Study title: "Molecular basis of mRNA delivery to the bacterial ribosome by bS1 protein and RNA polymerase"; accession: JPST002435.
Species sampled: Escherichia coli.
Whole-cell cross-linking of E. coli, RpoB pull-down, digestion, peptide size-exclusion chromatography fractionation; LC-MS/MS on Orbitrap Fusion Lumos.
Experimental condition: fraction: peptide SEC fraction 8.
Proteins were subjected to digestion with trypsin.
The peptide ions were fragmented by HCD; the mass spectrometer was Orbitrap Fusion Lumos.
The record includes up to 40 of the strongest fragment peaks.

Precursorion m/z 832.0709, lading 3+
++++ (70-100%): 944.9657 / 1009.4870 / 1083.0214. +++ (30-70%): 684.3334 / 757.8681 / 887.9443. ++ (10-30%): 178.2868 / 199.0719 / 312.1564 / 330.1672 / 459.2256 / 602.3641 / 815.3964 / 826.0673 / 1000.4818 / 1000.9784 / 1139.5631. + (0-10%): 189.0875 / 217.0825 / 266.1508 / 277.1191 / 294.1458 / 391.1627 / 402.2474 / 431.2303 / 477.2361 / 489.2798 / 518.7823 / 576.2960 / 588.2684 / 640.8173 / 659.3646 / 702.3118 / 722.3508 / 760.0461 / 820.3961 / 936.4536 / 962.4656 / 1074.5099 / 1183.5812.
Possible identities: {"ESLFENLFFSEDRYDLSAVGR": "confident, 99%"}
Molecular formula: C112H164N28O37
Mass error: +3.9 ppm
Matched intensity: 93%
Bond coverage: 13 of 20
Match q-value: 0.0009
Organism: Escherichia coli
Observed mass: 2493.191 Da
What each peak is: 1009.4870: y17++ | 1083.0214: y18++ | 944.9657: y16++ | 757.8681: y13++ | 684.3334: y12++ | 887.9443: y15++ | 312.1564: b3-H2O+ | 1139.5631: y19++ | 815.3964: b7-H2O+ | 826.0673: precursor-H2O+++ | 1000.9784: y17-NH3++ | 459.2256: b4-H2O+ | 199.0719: b2-H2O+ | 330.1672: b3+ | 1000.4818: y17-H2O++ | 602.3641: y6+ | 760.0461: y19+++ | 277.1191: int FE | 217.0825: b2+ | 588.2684: b5-H2O+ | 722.3508: y18+++ | 518.7823: y9++ | 489.2798: y5+ | 640.8173: y11++ | 962.4656: b8-H2O+ | 576.2960: y10++ | 1074.5099: y18-NH3++ | 702.3118: b6-H2O+ | 391.1627: int FEN | 936.4536: y16-NH3++ | 477.2361: b4+ | 402.2474: y4+ | 189.0875: a2+